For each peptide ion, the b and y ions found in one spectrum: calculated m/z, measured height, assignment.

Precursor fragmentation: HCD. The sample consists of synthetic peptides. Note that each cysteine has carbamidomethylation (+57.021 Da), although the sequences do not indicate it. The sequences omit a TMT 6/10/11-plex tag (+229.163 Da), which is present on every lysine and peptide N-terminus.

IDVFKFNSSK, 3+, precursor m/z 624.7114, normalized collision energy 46
343.254 21 b1
376.276 29 y1
458.281 100 b2
463.308 14 y2
531.342 5 b5(2+)
550.340 16 y3
557.350 25 b3
584.858 1 y6(2+)
604.876 2 b6(2+)
658.392 3 y7(2+)
661.897 2 b7(2+)
664.383 15 y4
704.418 15 b4
705.413 6 b8(2+)
707.927 4 y8(2+)
765.440 3 y9(2+)
811.451 17 y5

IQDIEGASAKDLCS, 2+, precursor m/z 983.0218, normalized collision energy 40
266.081 3 y2
343.254 53 b1
471.313 24 b2
586.340 100 b3
699.424 14 b4
736.430 3 b10(2+)
793.943 18 b11(2+)
828.466 14 b5
851.449 8 y5
885.488 11 b6
922.487 6 y6
956.525 9 b7
1009.519 6 y7
1043.557 6 b8
1080.556 2 y8
1114.594 4 b9
1137.577 7 y9
1266.620 3 y10
1379.704 2 y11

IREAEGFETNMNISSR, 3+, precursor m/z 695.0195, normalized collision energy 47
175.119 100 y1
250.181 25 b2(2+)
262.151 20 y2
314.703 11 b3(2+)
343.254 43 b1
349.183 36 y3
350.221 10 b4(2+)
414.742 27 b5(2+)
443.253 40 b6(2+)
462.267 27 y4
499.355 9 b2
516.787 29 b7(2+)
576.310 33 y5
581.309 50 b8(2+)
628.398 5 b3
631.833 22 b9(2+)
688.854 25 b10(2+)
699.435 7 b4
707.350 17 y6
821.393 17 y7
828.478 15 b5
885.499 17 b6
922.441 12 y8
1032.568 9 b7
1161.610 8 b8

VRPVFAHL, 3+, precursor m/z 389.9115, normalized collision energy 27
132.102 10 y1
243.174 6 b2(2+)
269.161 5 y2
329.239 1 b1
340.198 1 y3
341.234 2 b4(2+)
342.197 1 y6(2+)
414.768 13 b5(2+)
450.287 100 b6(2+)
487.266 3 y4
518.816 33 b7(2+)
828.529 1 b5
899.566 5 b6